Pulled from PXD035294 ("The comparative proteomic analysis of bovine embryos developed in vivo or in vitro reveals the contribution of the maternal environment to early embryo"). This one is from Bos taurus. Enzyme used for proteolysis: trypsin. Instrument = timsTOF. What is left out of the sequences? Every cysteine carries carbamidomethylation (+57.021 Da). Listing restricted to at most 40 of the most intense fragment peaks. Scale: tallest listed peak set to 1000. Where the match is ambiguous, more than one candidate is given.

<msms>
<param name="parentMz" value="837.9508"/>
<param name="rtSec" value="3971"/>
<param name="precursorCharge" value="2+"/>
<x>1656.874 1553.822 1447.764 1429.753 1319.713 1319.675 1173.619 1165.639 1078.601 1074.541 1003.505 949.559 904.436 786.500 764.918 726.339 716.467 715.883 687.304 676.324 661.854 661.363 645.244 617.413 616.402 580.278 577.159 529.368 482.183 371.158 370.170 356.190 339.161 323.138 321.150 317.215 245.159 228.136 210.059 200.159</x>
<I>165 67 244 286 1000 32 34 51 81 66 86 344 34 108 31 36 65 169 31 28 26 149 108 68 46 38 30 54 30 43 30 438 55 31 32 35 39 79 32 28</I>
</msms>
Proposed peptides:
  NLQPGSEYAVSLVAVK | high
PTMs: none
Chemical formula: C75H123N19O24
Calculated mass: 1673.8988 Da
Intensity explained: 71%
Cleavages seen: 10 of 15
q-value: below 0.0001
From protein: Fibronectin (FN1, P07589)
Species: Bos taurus
Observed mass: 1673.887 Da
Order taken from the database: N1-L2, P4-G5, A9-V10, L12-V13, V15-K16
Fragment matches: y3 = 317.215 | y5 = 529.368 | y6 = 616.402 | y8 = 786.500 | y9 = 949.559 | y10 = 1078.601 | y11 = 1165.639 | y13 = 1319.713 | y14 = 1447.764 | b2 = 228.136 | b3 = 356.190 | b7 = 726.339 | b14 = 1429.753 | y14-NH3(2+) = 715.883 | b3-NH3 = 339.161 | b6-NH3 = 580.278 | internal QPGS = 370.170